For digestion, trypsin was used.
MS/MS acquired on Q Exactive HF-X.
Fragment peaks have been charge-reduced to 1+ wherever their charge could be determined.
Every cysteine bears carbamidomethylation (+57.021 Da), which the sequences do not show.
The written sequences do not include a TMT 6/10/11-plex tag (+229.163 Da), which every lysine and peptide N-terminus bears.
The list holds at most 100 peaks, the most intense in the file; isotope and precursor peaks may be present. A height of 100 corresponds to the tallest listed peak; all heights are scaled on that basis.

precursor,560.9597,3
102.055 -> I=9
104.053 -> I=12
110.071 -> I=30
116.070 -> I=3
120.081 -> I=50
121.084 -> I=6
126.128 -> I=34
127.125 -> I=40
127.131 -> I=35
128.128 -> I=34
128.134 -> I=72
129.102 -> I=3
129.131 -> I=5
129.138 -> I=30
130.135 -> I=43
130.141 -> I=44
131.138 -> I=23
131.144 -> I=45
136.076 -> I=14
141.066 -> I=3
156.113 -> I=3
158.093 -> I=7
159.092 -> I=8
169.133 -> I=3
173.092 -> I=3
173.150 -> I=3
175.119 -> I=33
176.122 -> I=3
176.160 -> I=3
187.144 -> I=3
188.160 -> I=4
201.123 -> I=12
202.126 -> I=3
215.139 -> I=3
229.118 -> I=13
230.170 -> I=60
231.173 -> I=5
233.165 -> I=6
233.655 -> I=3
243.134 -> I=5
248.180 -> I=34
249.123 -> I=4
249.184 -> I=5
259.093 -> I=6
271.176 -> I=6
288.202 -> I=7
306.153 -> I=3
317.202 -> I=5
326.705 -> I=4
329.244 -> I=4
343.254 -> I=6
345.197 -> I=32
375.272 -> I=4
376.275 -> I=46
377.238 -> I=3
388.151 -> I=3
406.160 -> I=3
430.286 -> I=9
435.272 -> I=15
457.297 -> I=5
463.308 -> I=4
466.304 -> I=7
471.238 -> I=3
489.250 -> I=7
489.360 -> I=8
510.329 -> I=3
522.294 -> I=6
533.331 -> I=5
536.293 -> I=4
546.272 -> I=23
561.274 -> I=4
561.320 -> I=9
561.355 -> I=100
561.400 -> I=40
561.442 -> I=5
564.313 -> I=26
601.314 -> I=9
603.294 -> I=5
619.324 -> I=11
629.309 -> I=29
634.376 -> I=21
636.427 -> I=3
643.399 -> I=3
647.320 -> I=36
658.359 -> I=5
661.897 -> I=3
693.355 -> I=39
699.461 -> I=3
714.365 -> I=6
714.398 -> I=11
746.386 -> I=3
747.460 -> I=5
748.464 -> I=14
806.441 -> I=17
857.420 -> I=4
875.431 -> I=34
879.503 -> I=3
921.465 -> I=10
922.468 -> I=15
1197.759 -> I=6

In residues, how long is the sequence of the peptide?
13 residues in total.

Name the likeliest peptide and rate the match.
  N[Deamidated]GSGTLDLEEFLR [firm, 99%]

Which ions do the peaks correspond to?
128.134 reporter
230.170 cleaved tag
120.081 imm(F)
131.144 reporter
130.141 reporter
130.135 reporter
127.125 reporter
693.355 y5
647.320 b5
127.131 reporter
126.128 reporter
128.128 reporter
875.431 b7
175.119 y1
345.197 b1
129.138 reporter
629.309 b5-H2O
564.313 y4
131.138 reporter
546.272 b4
806.441 y6
435.272 y3
229.118 internal LD
201.123 internal LD-CO
619.324 a5
921.465 y7
102.055 imm(E)
489.250 b3
288.202 y2
158.093 y1-NH3
271.176 y2-NH3
259.093 internal EE
121.084 imm(F) 13C
231.173 cleaved tag 13C
243.134 internal LE
317.202 a1
129.131 reporter
857.420 b7-H2O
202.126 internal LD-CO 13C
471.238 b3-H2O
406.160 internal EEF
215.139 internal TL
187.144 internal TL-CO
176.122 y1 13C
388.151 internal EEF-H2O

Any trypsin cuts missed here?
There are none.

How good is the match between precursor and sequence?
Taking 560.9596 as the calculated m/z, the error equals +0.2 ppm.

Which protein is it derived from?
Calcyphosin (CAPS, Q13938), residues 158 to 170.